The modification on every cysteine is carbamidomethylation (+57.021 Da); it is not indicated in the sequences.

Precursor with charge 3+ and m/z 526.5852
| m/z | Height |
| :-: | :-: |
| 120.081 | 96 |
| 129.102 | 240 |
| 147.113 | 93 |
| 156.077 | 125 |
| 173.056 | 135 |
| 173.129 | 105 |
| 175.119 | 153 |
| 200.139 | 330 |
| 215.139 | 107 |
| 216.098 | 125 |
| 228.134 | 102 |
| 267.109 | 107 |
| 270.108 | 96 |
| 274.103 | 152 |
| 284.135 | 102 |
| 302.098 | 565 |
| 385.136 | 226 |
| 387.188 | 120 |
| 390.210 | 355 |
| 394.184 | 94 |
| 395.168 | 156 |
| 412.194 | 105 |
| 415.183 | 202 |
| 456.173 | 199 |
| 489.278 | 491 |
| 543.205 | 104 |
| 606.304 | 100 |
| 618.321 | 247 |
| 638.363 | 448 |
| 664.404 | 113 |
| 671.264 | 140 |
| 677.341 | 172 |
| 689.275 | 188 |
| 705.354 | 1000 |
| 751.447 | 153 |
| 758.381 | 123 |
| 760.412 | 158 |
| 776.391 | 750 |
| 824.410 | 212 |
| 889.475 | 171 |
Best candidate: EASDASQIASEVSQR 0.99
Modifications: none
Elemental formula: C62H104N20O28
Precursor mass error: +0.6 ppm
Share of listed intensity explained: 54%
Cleavages seen: 7 of 14
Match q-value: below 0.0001
Protein: Methyl-accepting chemotaxis protein (SMUL_1608, A0AA86ANW8)
Protein positions: 327-341
Protein's organism: Sulfurospirillum multivorans
Stretches of unproven order: E1-Q7, S13-Q14
Peak identities: 175.119 [y(1)] | 390.210 [y(3)] | 489.278 [y(4)] | 618.321 [y(5)] | 705.354 [y(6)] | 776.391 [y(7)] | 889.475 [y(8)] | 689.275 [b(7)] | 758.381 [y(7)-18] | 270.108 [b(3)-18] | 385.136 [b(4)-18] | 456.173 [b(5)-18] | 543.205 [b(6)-18] | 671.264 [b(7)-18] | 216.098 [internal SQ] | 274.103 [internal ASD] | 387.188 [internal ASEV]

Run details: The study covers Sulfurospirillum multivorans and Sulfurospirillum cavolei NBRC 109482. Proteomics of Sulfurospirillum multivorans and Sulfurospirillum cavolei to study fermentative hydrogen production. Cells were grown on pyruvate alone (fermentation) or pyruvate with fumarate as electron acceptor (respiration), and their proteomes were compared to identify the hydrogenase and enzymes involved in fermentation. Experimental condition: material: cells; extract: crude extract, short SDS gel cleanup. Protein cleavage by trypsin. Fragment spectra were generated by HCD and measured on Orbitrap Fusion.